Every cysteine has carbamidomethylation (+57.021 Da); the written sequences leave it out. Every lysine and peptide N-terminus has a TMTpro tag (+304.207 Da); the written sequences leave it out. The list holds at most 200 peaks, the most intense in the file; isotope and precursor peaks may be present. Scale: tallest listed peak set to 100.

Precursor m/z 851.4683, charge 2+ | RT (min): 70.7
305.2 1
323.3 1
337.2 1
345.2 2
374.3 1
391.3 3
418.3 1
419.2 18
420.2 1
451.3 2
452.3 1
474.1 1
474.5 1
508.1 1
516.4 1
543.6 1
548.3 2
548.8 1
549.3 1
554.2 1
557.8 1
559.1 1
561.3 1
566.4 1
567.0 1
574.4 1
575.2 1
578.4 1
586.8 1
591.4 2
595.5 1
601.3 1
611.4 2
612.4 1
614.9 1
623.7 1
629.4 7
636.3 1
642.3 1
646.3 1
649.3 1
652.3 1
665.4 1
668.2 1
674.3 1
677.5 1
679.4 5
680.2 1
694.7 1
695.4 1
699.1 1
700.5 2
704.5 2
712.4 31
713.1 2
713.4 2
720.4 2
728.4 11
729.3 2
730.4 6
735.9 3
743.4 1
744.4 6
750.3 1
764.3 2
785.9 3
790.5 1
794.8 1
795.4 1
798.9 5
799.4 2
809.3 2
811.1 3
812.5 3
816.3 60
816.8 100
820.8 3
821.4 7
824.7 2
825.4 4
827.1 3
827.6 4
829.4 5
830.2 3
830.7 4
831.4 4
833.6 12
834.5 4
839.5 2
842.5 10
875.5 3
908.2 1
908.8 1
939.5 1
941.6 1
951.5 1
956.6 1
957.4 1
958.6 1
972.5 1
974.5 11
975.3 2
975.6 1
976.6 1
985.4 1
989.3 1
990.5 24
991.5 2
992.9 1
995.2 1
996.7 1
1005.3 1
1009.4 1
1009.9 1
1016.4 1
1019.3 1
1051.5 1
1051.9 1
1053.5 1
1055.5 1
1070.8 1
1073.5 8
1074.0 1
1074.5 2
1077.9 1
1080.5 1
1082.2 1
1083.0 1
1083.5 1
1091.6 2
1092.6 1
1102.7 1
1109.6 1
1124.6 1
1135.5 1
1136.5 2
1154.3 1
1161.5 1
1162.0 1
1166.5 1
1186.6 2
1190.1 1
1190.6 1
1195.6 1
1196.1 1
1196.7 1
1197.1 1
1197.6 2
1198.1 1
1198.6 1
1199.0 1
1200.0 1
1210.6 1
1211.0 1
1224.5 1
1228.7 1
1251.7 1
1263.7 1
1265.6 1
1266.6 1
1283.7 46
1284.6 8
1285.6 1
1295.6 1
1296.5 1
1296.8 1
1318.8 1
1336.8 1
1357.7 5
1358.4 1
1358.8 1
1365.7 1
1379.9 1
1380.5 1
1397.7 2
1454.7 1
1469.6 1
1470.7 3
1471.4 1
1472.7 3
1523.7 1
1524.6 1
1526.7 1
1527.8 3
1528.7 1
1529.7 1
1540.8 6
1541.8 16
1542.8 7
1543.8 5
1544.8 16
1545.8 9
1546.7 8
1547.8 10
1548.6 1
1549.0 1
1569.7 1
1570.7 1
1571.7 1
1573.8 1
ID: NPLVFDTHELGR
Est. probability: 99%
Other possibilities: none
Modifications: only the fixed ones | Formula: C70[13C]7H121N19[15N]2O22 | Share of listed intensity explained: 32% | Cleavages seen: 9 of 11 | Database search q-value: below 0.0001 | Order not shown by the fragments: P2-L3, H8-E9
Peak assignments: 712.4 = y6, 974.5 = y8, 1073.5 = y9, 1283.7 = y11, 419.2 = b1, 629.4 = b3, 728.4 = b4, 875.5 = b5, 990.5 = b6, 1091.6 = b7, 1357.7 = b9, 679.4 = b9++, 1470.7 = b10, 735.9 = b10++, 1527.8 = b11, 809.3 = y7-H2O, 391.3 = a1, 842.5 = p-H2O++, 420.2 = b1 isotope, 729.3 = b4 isotope, 991.5 = b6 isotope, 1092.6 = b7 isotope, 1284.6 = y11 isotope, 1528.7 = b11 isotope

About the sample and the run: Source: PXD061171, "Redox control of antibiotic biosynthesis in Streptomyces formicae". Taxonomy: Streptomyces formicae. Peptides were produced with trypsin as the protease. Acquisition: CID on Orbitrap Eclipse. MS2 resolution: low (0.5 m/z tolerance).